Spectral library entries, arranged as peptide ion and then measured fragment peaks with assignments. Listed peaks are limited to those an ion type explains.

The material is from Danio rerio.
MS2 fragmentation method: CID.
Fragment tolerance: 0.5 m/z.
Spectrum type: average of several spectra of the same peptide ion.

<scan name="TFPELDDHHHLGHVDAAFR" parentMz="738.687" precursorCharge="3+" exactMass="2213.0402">
<mass_to_charge>464.0 561.8 579.0 650.0 656.0 685.2 698.6 732.8 813.6 815.4 870.6 872.2 974.2 983.8</mass_to_charge>
<rel>10 4 5 32 100 5 12 32 7 4 8 6 9 37</rel>
<ion>"y4+" "y10++" "y5+" "y17-H2O+++" "y17+++" "b6-H2O+" "y12++" "precursor-H2O+++" "y14++" "y7+" "y15++" "y8+" "y17-H2O++" "y17++"</ion>
</scan>
Probability: 99%

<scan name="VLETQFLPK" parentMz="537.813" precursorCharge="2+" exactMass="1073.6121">
<mass_to_charge>213.0 244.2 342.2 357.4 431.8 479.4 488.4 504.4 505.4 528.8 571.4 632.4 700.4 701.4 718.4 719.4 733.4 734.4 831.6 832.6 844.6 862.6 863.6 975.6</mass_to_charge>
<rel>31 68 7 25 12 8 17 20 8 96 10 12 8 8 19 10 32 15 94 43 14 100 51 7</rel>
<ion>"b2+" "y2+" "b3+" "y3+" "y7++" "y8-H2O++" "y8++" "y4+" "y4+ 13C" "precursor-H2O++" "b5+" "y5+" "b6-H2O+" "b6-NH3+" "b6+" "b6+ 13C" "y6+" "y6+ 13C" "b7+" "b7+ 13C" "y7-H2O+" "y7+" "y7+ 13C" "y8+"</ion>
</scan>
Probability: 99%

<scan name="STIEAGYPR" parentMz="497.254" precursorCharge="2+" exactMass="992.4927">
<mass_to_charge>272.2 284.2 403.2 413.2 431.2 435.2 436.2 488.4 492.2 493.2 559.2 560.2 563.4 692.4 704.4 722.4 723.4 805.4 806.4</mass_to_charge>
<rel>44 24 43 11 18 43 14 100 92 25 17 8 59 54 14 22 12 29 14</rel>
<ion>"y2+" "b3-H2O+" "y7++" "b4-H2O+" "b4+" "y3+" "y3+ 13C" "precursor-H2O++" "y4+" "y4+ 13C" "b6+" "b6+ 13C" "y5+" "y6+" "b7-H2O+" "b7+" "b7+ 13C" "y7+" "y7+ 13C"</ion>
</scan>
Probability: 99%

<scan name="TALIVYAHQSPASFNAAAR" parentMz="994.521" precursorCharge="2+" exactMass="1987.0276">
<mass_to_charge>628.8 649.4 714.6 736.4 737.6 807.4 836.6 841.6 887.4 904.6 905.6 908.6 985.4 991.4 1066.6 1084.8 1102.6 1103.6 1119.6 1120.6 1256.6 1328.0 1490.8 1589.8</mass_to_charge>
<rel>13 21 17 18 10 9 12 14 15 100 35 12 27 16 9 34 22 14 32 20 54 37 13 23</rel>
<ion>"y12++" "y6+" "b7-H2O+" "y7+" "y7+ 13C" "y8+" "b16++" "a8+" "y9-NH3+" "y9+" "y9+ 13C" "y17++" "precursor-H2O++" "y10+" "b10-H2O+" "b10+" "y11-NH3+" "y11-NH3+ 13C" "y11+" "y11+ 13C" "y12+" "y13+" "y14+" "y15+"</ion>
</scan>
Probability: 99%